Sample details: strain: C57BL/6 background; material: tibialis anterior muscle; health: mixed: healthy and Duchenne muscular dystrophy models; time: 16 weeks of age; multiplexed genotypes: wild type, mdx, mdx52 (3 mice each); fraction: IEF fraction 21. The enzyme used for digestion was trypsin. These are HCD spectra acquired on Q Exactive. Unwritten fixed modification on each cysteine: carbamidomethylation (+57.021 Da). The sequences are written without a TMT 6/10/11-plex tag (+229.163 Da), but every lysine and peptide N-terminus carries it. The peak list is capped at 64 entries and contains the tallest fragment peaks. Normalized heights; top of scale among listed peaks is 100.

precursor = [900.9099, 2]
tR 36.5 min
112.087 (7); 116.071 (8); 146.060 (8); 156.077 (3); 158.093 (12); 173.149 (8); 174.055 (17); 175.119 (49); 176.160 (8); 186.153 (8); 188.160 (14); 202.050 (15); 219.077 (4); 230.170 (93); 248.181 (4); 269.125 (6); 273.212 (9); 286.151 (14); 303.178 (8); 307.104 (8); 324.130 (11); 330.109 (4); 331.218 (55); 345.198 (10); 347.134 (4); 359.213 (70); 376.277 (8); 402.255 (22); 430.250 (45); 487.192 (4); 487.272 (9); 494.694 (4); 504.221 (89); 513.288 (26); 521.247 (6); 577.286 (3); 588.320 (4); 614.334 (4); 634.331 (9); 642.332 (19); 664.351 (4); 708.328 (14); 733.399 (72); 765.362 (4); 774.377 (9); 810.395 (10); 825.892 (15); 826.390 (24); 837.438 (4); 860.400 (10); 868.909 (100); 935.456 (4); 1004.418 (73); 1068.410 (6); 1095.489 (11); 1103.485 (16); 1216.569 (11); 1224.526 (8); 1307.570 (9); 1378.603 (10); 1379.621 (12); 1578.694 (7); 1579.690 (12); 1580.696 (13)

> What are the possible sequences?
* EAM[+15.9949]ECSDVIW[+31.9898]QR (0.90)

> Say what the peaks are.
{"112.09": "immonium R-NH3", "158.09": "y_1-NH3", "175.12": "y_1", "230.17": "whole tag", "286.15": "y_2-NH3", "303.18": "y_2", "331.22": "a_1", "347.13": "int(W[+31.9898]Q)", "359.21": "b_1", "402.26": "a_2", "430.25": "b_2", "504.22": "y_3-NH3", "513.29": "b_3-CH4SO", "521.25": "y_3", "577.29": "b_3", "634.33": "y_4", "642.33": "b_4-CH4SO", "733.40": "y_5", "868.91": "p-CH4SO²⁺", "935.46": "y_7", "1004.42": "b_7-CH4SO", "1068.41": "b_7", "1095.49": "y_8", "1103.49": "b_8-CH4SO", "1216.57": "b_9-CH4SO", "1224.53": "y_9", "1307.57": "y_10-CH4SO", "1378.60": "y_11-CH4SO"}

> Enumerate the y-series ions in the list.
y1, y2, y3, y4, y5, y7, y8 and y9.

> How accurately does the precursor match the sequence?
Taking 900.9083 as the calculated m/z, the error equals +1.7 ppm.

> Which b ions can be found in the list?
b1, b2, b3 and b7.